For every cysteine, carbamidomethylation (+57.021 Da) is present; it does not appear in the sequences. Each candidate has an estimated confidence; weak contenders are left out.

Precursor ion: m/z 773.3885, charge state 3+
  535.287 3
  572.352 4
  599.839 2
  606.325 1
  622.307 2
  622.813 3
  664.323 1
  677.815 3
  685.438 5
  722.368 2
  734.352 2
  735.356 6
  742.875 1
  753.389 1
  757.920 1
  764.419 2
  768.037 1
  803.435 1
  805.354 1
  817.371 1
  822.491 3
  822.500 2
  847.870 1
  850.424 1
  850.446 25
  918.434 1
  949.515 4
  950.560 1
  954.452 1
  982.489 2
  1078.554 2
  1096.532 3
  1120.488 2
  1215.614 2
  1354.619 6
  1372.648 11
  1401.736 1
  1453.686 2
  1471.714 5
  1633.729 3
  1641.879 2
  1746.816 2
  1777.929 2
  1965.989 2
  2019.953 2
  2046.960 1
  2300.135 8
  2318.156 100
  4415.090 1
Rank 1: [-17.0265]-QLEADHQITDFSQHIINIGR (0.90)
Molecular formula: C101H156N30O33
Monoisotopic mass: 2317.1451 Da
Explained intensity: 51%
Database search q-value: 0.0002
Source protein: F-actin-capping protein subunit beta (EDS130_LOCUS4315, A0A813UAQ9)
Position in protein: 203-222
Neutral mass: 2317.144 Da
Ion assignments: {"572.352": "y5", "685.438": "y6 +I", "822.491": "y7 +H", "950.560": "y8 +Q", "1641.879": "y14", "805.354": "b7", "918.434": "b8 +I", "1633.729": "b14", "817.371": "b14 2+", "1746.816": "b15 +I", "2318.156": "precursor"}

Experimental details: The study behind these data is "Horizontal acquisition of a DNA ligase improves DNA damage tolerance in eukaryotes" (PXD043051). Organism(s): Adineta vaga. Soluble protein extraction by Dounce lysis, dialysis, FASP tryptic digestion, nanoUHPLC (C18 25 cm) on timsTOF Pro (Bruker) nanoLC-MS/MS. The sample: material: whole animal soluble protein extract. Digest: trypsin. Mass spectrometer used: timsTOF Pro.